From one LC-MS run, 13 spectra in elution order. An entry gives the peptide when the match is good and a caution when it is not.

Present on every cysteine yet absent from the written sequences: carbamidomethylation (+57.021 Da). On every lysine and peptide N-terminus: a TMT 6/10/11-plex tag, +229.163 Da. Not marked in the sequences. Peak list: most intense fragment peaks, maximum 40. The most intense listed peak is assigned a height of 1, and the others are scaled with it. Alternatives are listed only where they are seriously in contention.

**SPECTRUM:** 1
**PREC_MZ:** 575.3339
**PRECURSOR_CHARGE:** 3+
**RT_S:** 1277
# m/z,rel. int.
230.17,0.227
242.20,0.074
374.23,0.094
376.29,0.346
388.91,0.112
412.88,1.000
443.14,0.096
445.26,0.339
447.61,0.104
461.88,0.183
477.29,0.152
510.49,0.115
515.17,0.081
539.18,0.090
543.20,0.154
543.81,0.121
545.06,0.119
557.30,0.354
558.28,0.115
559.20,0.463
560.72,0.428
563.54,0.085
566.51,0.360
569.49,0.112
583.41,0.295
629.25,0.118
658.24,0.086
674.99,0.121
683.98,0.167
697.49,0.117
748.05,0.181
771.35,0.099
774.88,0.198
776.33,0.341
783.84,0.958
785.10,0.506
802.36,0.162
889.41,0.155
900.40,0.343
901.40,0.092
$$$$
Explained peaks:
412.88: y(5)^2
559.20: b(3)
376.29: y(1)
900.40: b(6)
583.41: y(8)^2
477.29: y(2) or y(6)^2
674.99: b(10)^2
697.49: y(10)^2
569.49: precursor-H2O^3
771.35: b(5)
901.40: b(6) 13C
658.24: b(4)
Possible identities:
- TVEVLEPEVTK with a sodium ion in place of a proton (+21.982 Da) (unlocalised) | 0.90

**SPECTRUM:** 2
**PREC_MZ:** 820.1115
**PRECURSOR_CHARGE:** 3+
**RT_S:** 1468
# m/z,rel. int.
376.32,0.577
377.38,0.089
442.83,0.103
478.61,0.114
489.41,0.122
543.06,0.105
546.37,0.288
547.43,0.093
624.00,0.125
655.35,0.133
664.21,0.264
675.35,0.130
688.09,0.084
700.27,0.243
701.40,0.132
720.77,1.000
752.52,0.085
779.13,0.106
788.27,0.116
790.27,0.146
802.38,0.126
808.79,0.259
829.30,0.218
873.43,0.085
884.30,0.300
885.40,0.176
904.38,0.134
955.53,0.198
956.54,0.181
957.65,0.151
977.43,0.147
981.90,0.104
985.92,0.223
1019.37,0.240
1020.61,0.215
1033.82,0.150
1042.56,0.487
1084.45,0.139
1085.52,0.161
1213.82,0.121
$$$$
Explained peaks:
720.77: b(12)^2
376.32: y(1)
884.30: b(7)
546.37: y(3)
664.21: b(11)^2
700.27: b(5)
1019.37: y(7)
985.92: b(17)^2
955.53: b(8)
885.40: b(7) 13C
790.27: y(5)
1084.45: b(9)
904.38: y(6)
701.40: b(5) 13C
675.35: y(4)
624.00: y(9)^2
489.41: y(2)
788.27: y(12)^2
543.06: b(9)^2
547.43: y(3) 13C
377.38: y(1) 13C
752.52: y(11)^2
688.09: y(10)^2
Possible identities:
- ALASQIAAEQNLDNDEGLK | 0.99

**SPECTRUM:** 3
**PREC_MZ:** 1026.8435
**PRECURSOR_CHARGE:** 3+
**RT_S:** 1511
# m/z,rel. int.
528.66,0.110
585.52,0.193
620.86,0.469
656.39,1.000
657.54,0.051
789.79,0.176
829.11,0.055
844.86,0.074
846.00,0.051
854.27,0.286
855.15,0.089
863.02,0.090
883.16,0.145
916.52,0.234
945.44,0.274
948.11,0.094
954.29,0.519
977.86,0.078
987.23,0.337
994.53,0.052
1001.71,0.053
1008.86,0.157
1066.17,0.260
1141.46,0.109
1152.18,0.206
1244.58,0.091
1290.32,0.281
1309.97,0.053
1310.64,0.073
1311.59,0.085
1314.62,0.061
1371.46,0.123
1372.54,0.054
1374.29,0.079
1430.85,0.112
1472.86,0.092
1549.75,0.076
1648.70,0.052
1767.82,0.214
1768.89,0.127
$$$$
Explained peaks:
656.39: b(10)^2
954.29: b(26)^3
620.86: b(9)^2
987.23: b(27)^3
854.27: b(14)^2
1066.17: b(19)^2
916.52: b(25)^3
1767.82: y(18)
1152.18: b(21)^2
585.52: b(8)^2
789.79: b(13)^2
1008.86: b(18)^2
883.16: b(15)^2
1768.89: y(18) 13C
1371.46: y(14)
1430.85: b(26)^2
528.66: b(7)^2
1141.46: a(8)
948.11: y(9) or b(26)-H2O^3
1244.58: b(23)^2
1311.59: b(10)
1374.29: b(25)^2
1314.62: y(13)
1372.54: y(14) 13C
1309.97: b(24)^2
Possible identities:
- RPSHEGYLAAPGLEGPGPDGDGQMQLVT | 0.99

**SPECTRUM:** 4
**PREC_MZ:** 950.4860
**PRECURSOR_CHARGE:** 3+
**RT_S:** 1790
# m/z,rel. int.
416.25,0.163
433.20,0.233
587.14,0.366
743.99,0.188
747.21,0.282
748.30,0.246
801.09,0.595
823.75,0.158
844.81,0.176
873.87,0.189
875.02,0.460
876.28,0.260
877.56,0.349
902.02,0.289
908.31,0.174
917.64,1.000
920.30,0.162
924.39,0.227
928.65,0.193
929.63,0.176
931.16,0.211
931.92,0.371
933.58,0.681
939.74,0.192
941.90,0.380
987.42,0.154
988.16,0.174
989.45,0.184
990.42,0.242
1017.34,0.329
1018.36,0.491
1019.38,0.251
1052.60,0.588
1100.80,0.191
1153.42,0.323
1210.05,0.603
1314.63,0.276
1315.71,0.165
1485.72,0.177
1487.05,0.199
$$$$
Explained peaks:
801.09: b(12)^2
1017.34: b(7)
747.21: y(5)
876.28: y(6)
433.20: y(2)
931.16: b(14)^2
743.99: b(11)^2
989.45: y(7)
908.31: y(14)-NH3^2 or y(14)-H2O^2
416.25: y(2)-NH3
987.42: b(15)^2
Possible identities:
- SHYADVDPEN(+0.98)QNFLLESNLGK | 0.35
- SHYADVDPENQN(+0.98)FLLESNLGK | 0.15
- SHYADVDPENQ(+0.98)NFLLESNLGK | 0.10
Positional isomers that this scan does not fully resolve.

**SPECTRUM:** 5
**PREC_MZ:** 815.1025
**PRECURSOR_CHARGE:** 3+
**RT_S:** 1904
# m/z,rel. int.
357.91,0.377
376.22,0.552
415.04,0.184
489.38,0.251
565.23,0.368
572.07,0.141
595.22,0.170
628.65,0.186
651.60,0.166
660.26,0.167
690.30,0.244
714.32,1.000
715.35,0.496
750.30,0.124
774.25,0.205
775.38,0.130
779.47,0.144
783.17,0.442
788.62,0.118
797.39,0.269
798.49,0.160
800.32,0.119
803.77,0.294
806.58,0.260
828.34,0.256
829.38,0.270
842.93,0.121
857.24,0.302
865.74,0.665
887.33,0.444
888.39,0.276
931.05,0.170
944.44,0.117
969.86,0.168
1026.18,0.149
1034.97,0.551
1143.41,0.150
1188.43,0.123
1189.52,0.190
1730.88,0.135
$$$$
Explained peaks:
714.32: y(4)
865.74: b(14)^2
376.22: y(1)
1034.97: b(17)^2
715.35: y(4) 13C
887.33: b(6)
357.91: y(4)^2
888.39: b(6) 13C
828.34: y(5)
489.38: y(2)
774.25: b(5)
628.65: y(9)^2
595.22: b(9)^2
660.26: b(4)
651.60: b(10)^2
775.38: b(5) 13C
750.30: y(11)^2
1188.43: b(9)
944.44: b(7)
Possible identities:
- DMALNIGN(+0.98)EIDAQNPQIK | 0.55
- DMALNIGNEIDAQN(+0.98)PQIK | 0.20
- DMALN(+0.98)IGNEIDAQNPQIK | 0.10
- DMALNIGNEIDAQ(+0.98)NPQIK | 0.05
Positional isomers that this scan does not fully resolve.

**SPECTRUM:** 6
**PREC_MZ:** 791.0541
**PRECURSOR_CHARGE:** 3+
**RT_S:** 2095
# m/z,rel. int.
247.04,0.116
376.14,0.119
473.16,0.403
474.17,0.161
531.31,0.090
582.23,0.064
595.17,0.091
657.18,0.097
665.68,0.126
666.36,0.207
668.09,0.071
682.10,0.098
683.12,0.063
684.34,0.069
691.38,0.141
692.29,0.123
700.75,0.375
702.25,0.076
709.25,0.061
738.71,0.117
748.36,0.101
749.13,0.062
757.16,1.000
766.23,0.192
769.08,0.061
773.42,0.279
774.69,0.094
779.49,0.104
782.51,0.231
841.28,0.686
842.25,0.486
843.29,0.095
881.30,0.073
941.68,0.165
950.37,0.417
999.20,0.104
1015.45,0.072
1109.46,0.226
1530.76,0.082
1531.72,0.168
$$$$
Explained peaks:
757.16: b(12)-H2O^2
841.28: y(8)
950.37: b(16)^2
473.16: y(4)
700.75: b(11)-H2O^2
766.23: b(12)^2
474.17: y(4) 13C
665.68: b(10)^2
376.14: y(3)
247.04: y(2)
657.18: y(6)
1530.76: b(12)
1015.45: b(7)
684.34: b(4)-NH3
709.25: b(11)^2
Possible identities:
- DCPVSNINNSSIPSALPEPM | 0.90

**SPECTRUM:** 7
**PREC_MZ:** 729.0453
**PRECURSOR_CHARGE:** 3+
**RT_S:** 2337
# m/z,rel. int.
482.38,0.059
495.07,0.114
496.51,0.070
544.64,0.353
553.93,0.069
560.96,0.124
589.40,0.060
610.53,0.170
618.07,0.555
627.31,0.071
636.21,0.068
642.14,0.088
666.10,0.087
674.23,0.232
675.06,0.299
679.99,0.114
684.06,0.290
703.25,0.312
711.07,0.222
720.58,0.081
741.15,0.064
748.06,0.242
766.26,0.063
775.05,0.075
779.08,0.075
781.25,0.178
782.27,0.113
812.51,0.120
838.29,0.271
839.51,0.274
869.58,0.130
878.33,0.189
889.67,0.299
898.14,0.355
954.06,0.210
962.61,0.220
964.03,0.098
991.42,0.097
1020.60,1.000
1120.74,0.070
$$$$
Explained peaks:
618.07: b(9)^2
898.14: y(17)^2
703.25: b(11)^2
684.06: y(6)
838.29: y(8)
674.23: b(10)^2
781.25: y(7)
782.27: y(7) 13C
627.31: b(4)-H2O
Possible identities:
- CLAAEDVVFIGPDTHAIQ | 0.65

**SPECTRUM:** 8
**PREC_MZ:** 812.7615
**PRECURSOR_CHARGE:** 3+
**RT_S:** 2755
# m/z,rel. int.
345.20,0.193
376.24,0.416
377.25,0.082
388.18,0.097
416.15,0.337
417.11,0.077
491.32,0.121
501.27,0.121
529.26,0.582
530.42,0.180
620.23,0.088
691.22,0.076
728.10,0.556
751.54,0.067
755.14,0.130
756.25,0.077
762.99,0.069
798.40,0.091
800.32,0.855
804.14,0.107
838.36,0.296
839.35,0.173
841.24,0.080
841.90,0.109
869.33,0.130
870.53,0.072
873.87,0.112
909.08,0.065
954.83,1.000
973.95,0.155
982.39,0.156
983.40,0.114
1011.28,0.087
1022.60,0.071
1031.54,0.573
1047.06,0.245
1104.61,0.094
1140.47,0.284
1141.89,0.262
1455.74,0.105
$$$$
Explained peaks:
954.83: y(15)^2
800.32: b(13)^2
529.26: b(3)
728.10: y(11)^2
376.24: y(1)
416.15: b(2)
838.36: y(5)
345.20: b(1)
530.42: b(3) 13C
839.35: y(5) 13C
982.39: b(7)
973.95: b(16)^2
869.33: b(6)
755.14: b(5)
501.27: a(3)
491.32: y(2)
983.40: b(7) 13C
873.87: b(14)^2
841.90: y(13)^2
388.18: a(2)
620.23: y(3)
1011.28: y(16)^2
377.25: y(1) 13C
756.25: b(5) 13C
417.11: b(2) 13C
691.22: y(4)
909.08: b(15)^2
Possible identities:
- DAIPENLPPLTADFAEDK + a sodium ion in place of a proton (+21.982 Da) (site open) | 0.90

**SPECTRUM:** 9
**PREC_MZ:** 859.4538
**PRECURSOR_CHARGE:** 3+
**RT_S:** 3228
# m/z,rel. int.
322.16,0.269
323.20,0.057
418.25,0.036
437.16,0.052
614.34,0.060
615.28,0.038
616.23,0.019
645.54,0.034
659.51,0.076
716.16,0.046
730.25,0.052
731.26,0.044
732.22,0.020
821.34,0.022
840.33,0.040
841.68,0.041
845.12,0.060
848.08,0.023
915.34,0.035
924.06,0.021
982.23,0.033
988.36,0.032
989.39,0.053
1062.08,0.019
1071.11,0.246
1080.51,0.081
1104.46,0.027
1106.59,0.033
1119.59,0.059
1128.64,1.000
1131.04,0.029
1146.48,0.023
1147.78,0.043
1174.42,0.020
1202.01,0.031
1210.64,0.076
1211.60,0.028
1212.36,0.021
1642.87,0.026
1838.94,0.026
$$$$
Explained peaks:
322.16: y(2)
1080.51: y(19)^2
659.51: b(10)^2
614.34: b(4)
437.16: y(3)
730.25: y(6)-H2O
716.16: b(11)^2
840.33: b(6)
418.25: b(2)
982.23: y(17)^2
1131.04: y(20)^2
1146.48: y(10)
Possible identities:
- STPVPEVVQELPLTSPVDDFR + a sodium ion in place of a proton (+21.982 Da) (site open) | 0.40

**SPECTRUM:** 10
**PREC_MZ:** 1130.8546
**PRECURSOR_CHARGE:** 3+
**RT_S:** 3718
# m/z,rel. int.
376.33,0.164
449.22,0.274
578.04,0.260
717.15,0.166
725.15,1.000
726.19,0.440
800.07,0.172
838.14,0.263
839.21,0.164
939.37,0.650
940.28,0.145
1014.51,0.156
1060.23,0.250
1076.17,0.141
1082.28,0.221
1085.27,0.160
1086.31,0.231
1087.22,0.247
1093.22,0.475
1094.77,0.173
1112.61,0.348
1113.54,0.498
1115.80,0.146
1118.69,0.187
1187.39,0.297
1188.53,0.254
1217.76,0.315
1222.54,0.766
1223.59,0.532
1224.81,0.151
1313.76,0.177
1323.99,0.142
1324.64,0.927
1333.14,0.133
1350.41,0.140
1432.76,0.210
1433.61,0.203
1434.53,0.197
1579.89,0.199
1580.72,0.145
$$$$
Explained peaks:
725.15: y(5)
1222.54: b(8)
939.37: y(7)
1223.59: b(8) 13C
1093.22: b(16)-H2O^2
726.19: y(5) 13C
1187.39: y(9)
449.22: y(3)
838.14: y(6)
578.04: y(4)
1188.53: y(9) 13C
1086.31: y(8)
1432.76: b(10)
1433.61: b(10) 13C
1579.89: b(11)
839.21: y(6) 13C
940.28: y(7) 13C
1323.99: b(20)-H2O^2
1350.41: y(10)
1333.14: b(20)^2
Possible identities:
- IEDENDNYPIFTEETYTFTIFENCR isolated at M+1 | 0.98

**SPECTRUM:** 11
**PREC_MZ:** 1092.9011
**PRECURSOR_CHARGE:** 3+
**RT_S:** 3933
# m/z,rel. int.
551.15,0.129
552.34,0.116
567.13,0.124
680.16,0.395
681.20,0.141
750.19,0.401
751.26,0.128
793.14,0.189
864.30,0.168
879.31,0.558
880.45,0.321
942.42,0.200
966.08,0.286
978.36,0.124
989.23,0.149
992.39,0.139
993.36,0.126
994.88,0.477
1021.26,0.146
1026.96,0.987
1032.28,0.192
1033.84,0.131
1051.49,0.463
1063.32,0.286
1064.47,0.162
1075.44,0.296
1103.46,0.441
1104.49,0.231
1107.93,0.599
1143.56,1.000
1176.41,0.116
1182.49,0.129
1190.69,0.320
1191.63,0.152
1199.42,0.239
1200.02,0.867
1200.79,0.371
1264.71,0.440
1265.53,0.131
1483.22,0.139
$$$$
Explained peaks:
1143.56: b(20)^2
1200.02: b(21)^2
1107.93: b(19)^2
879.31: y(8)
994.88: b(17)^2
1051.49: b(18)^2
1103.46: b(9)
750.19: y(7)
880.45: y(8) 13C
1190.69: b(10) or b(21)-H2O^2
1075.44: a(9)
1063.32: y(10)
1104.49: b(9) 13C
1032.28: b(8)
1064.47: y(10) 13C
992.39: y(9)
751.26: y(7) 13C
1176.41: y(11)
Possible identities:
- QAAYQAGLASPENSEQLIIALEPEAASIY | 0.90

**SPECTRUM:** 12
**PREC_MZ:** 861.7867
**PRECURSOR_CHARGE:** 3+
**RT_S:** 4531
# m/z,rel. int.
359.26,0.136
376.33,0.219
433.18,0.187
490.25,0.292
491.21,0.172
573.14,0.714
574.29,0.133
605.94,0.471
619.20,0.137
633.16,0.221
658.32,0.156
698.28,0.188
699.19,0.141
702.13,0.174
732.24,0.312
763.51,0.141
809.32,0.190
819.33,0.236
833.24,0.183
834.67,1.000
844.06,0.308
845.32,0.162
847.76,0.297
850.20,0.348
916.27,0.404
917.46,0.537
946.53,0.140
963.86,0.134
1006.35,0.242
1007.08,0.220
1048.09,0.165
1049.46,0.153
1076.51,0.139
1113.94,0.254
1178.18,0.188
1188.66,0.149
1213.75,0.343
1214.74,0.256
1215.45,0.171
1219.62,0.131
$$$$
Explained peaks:
834.67: y(14)^2
573.14: b(3)
917.46: b(15)-H2O^2
605.94: y(9)^2
916.27: b(6)
732.24: y(5)
490.25: y(3)
1006.35: y(17)^2
819.33: b(13)^2
376.33: y(1)
433.18: y(2)
833.24: y(6)
702.13: b(4)
763.51: y(12)^2
946.53: y(7)
619.20: y(4)
574.29: b(3) 13C
Possible identities:
- EVDEVDAALSDLEITLEGGK, carrying a sodium ion in place of a proton (+21.982 Da) at an undetermined site | 0.90

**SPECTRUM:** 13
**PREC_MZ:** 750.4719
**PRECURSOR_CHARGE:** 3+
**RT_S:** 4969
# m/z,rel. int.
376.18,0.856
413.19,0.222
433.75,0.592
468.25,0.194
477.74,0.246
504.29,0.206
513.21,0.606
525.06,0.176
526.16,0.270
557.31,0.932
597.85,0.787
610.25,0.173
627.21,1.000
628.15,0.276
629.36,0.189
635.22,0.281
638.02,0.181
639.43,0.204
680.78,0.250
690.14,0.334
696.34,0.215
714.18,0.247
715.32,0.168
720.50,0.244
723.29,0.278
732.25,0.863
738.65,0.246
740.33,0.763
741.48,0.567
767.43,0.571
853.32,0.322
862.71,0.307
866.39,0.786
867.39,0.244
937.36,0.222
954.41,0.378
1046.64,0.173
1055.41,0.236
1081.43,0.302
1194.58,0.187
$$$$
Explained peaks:
627.21: y(3)
557.31: b(3)
376.18: y(1)
597.85: b(9)^2
866.39: b(6)
740.33: y(4)
513.21: y(2)
767.43: b(5)
954.41: y(6)
853.32: y(5)
1081.43: b(8)
723.29: y(4)-NH3
628.15: y(3) 13C
477.74: y(6)^2
867.39: b(6) 13C
1055.41: y(7)
937.36: b(15)^2 or y(6)-NH3
639.43: b(10)-H2O^2
1194.58: b(9)
610.25: y(3)-NH3
Possible identities:
- TLLPLVSQITTLINHK | 0.99

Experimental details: The sample is from Homo sapiens. Recorded for this sample: material: cells (streptavidin-enriched proximity-labeled proteins); genotype: doxycycline-inducible AT1R-APEX overexpression; extract: biotin-streptavidin enrichment; method: TMT multiplexed labeling, Orbitrap. Enzyme: trypsin. Ion dissociation was performed by CID. Fragment m/z values are accurate only to about 0.5.